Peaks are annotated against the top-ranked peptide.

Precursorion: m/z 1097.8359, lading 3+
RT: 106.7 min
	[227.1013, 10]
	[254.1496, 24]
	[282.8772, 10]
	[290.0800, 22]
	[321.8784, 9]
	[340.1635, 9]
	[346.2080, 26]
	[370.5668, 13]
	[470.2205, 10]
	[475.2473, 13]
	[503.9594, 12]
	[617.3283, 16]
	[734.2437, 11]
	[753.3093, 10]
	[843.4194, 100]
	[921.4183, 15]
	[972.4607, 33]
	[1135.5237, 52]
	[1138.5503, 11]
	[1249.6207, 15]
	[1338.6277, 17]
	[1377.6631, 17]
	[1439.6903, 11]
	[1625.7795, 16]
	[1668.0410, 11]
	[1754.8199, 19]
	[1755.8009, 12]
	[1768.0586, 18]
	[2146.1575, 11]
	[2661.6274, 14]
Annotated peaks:
346.21: y3 +AQK
475.25: y4 +E
617.33: y6 +AA
843.42: y8 +PE
972.46: y9 +E
1135.52: y10 +Y
1377.66: y12 +EI
1138.55: b10
1338.63: b12 +AE
1439.69: b13 +T
1625.78: b15 +SV
1754.82: b16 +E
254.15: b3-18
227.10: internal EP
290.08: internal EC[Carbamidomethyl]
Likeliest peptide: ASLFYSPTRDAETSVEC[Carbamidomethyl]EIYEPEAAEAQK
Assignment confidence: fairly confident
Modified residues: carbamidomethylation on C17
Chemical formula: C142H215N35O53S
Calculated mass: 3290.4925 Da
Mass error: -2.0 ppm
Cleavages seen: 12 of 28
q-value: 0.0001
Precursor neutral mass: 3290.486 Da
Stretches of unproven order: A1-D10, A11-E12, S14-V15, E18-I19, P22-E23, A27-K29

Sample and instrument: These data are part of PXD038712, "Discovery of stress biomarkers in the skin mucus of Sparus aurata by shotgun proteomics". The biological source of the sample is Sparus aurata. Sample conditions: material: skin mucus; treatment: hypoxia. Proteolytic enzyme: trypsin. The data come from Q Exactive.